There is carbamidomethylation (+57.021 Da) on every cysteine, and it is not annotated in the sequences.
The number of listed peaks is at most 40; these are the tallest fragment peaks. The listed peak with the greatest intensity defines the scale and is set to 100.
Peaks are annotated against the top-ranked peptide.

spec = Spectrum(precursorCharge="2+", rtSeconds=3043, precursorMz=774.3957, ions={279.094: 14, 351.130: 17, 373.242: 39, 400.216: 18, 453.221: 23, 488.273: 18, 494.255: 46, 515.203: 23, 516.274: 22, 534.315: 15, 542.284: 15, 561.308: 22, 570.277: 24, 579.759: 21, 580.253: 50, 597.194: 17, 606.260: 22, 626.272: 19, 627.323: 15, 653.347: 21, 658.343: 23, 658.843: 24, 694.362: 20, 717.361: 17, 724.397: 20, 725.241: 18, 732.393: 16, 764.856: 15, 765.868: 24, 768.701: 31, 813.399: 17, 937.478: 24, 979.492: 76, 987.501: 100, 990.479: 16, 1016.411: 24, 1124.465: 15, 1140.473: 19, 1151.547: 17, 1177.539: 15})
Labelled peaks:
494.26	y4
987.50	y9
561.31	b5
542.28	y10-17^2+
765.87	p-17^2+
Assignment: GNYILHIGGEPSYK - 60%
Precursor neutral mass: 1546.777 Da

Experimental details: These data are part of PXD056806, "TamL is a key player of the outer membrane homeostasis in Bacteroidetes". Sampled organism(s): Flavobacterium johnsoniae. Conditions of this sample: medium: CYE medium. The proteins underwent trypsin digestion. The experiment used timsTOF Pro as its mass spectrometer.